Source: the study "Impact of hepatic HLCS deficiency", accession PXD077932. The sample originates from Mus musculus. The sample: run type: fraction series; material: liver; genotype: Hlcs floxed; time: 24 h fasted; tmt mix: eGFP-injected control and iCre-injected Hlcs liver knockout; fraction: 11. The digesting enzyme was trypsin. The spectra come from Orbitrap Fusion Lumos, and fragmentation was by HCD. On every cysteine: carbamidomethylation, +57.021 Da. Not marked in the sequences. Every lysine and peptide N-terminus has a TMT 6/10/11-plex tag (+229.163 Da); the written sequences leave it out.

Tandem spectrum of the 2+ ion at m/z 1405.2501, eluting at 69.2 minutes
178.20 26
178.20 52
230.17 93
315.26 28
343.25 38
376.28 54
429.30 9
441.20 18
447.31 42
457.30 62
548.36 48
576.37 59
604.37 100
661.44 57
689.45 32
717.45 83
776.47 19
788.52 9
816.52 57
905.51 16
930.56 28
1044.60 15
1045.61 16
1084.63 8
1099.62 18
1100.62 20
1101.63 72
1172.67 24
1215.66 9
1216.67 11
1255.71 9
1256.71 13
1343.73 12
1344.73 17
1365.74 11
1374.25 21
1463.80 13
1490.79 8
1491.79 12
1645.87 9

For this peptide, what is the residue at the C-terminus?
The residue is lysine (K).

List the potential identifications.
INFLVNNGGGQFM(+15.99)APVEDITAK
Certainty: very high
Next best: none close

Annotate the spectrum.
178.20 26 ?
178.20 52 ?
230.17 93 tag ion
315.26 28 a1
343.25 38 b1
376.28 54 y1
429.30 9 a2
441.20 18 internal PVED
447.31 42 y2
457.30 62 b2
548.36 48 y3
576.37 59 a3
604.37 100 b3
661.44 57 y4
689.45 32 a4
717.45 83 b4
776.47 19 y5
788.52 9 a5
816.52 57 b5
905.51 16 y6
930.56 28 b6
1044.60 15 b7
1045.61 16 b7 M+1
1084.63 8 ?
1099.62 18 ?
1100.62 20 ?
1101.63 72 b8
1172.67 24 y9
1215.66 9 b10
1216.67 11 b10 M+1
1255.71 9 y10-CH4SO
1256.71 13 y10-CH4SO M+1
1343.73 12 b11
1344.73 17 b11 M+1
1365.74 11 ?
1374.25 21 ?
1463.80 13 ?
1490.79 8 b12
1491.79 12 b12 M+1
1645.87 9 ?

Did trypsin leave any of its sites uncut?
No, none.

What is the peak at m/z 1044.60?
Ion b7 is the peak at m/z 1044.60: the first 7 residues (INFLVNN), charge 1+.

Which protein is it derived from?
Peroxisomal trans-2-enoyl-CoA reductase (Pecr, Q99MZ7), residues 101 to 122.

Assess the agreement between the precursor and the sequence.
The calculated m/z is 1405.2516, so the error is -1.0 ppm.